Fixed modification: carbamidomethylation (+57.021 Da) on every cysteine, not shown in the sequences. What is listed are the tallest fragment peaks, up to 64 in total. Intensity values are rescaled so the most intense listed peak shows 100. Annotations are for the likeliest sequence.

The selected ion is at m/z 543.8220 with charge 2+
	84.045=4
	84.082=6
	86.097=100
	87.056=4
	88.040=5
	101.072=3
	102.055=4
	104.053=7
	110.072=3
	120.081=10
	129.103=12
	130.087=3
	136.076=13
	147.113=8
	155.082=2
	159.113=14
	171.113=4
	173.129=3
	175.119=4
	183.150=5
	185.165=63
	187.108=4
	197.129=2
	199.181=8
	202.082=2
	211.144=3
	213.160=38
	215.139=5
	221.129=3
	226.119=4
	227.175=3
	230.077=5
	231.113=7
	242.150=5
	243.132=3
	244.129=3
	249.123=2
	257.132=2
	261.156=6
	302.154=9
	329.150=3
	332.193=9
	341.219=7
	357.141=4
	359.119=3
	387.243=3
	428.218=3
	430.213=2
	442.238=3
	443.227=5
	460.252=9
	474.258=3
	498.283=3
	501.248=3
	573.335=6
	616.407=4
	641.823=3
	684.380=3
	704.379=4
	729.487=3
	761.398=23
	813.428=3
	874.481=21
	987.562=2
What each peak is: 84.045 [imm. Q-NH3], 84.082 [imm. K-NH3], 86.097 [imm. L/I], 87.056 [imm. N], 101.072 [imm. Q], 104.053 [imm. M], 129.103 [y(1)-H2O], 130.087 [y(1)-NH3], 147.113 [y(1)], 171.113 [internal-LG], 185.165 [a(2)], 199.181 [internal-LL-CO], 213.160 [b(2)], 227.175 [internal-LL], 242.150 [internal-IQ], 244.129 [y(2)-NH3], 261.156 [y(2)], 302.154 [internal-LGM], 332.193 [y(3)], 430.213 [internal-GMIQ], 442.238 [y(4)-H2O], 443.227 [y(4)-NH3], 460.252 [y(4)], 573.335 [y(5)], 704.379 [y(6)], 761.398 [y(7)], 874.481 [y(8)], 987.562 [y(9)]
Sequences that fit:
1) VLLGMIQANK	very strong
Molecular formula: C48H87N13O13S
Precursor mass error: +2.5 ppm
Explained intensity: 71%
Backbone bonds with an ion: 9 of 9
Precursor neutral mass: 1085.629 Da

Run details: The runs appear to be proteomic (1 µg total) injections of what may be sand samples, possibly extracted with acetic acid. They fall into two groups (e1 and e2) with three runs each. The proteins had been digested by trypsin. Ions fragmented via HCD.